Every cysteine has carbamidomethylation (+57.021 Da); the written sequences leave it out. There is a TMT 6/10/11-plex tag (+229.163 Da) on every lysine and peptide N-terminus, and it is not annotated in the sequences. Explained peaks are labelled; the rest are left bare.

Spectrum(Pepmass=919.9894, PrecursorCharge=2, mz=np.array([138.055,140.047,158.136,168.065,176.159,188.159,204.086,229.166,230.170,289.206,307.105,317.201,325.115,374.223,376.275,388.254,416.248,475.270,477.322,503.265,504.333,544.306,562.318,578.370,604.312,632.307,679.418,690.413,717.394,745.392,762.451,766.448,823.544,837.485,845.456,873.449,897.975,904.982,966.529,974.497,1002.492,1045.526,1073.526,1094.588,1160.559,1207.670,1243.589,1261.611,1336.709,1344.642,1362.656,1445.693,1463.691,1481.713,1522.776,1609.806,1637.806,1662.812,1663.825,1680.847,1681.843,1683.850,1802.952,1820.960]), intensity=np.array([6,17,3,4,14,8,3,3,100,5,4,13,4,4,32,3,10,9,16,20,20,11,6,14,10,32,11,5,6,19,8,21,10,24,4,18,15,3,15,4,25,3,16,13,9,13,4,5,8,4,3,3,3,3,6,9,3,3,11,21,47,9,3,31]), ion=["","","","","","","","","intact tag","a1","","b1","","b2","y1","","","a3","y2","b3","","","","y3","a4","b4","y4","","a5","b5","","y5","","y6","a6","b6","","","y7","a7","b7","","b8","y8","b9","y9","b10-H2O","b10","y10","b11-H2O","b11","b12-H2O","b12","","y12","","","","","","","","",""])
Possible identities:
1. SGEELQEASTTTK: firm, 99%
Precursor error: -1.8 ppm
Share of listed intensity explained: 62%
Organism: Nematostella vectensis
Residues whose order the peaks leave open: none

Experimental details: Sample source (organism): Nematostella vectensis. Conditions of this sample: material: decellularized mesoglea (extracellular matrix). Enzyme: trypsin. Data acquired on Q Exactive.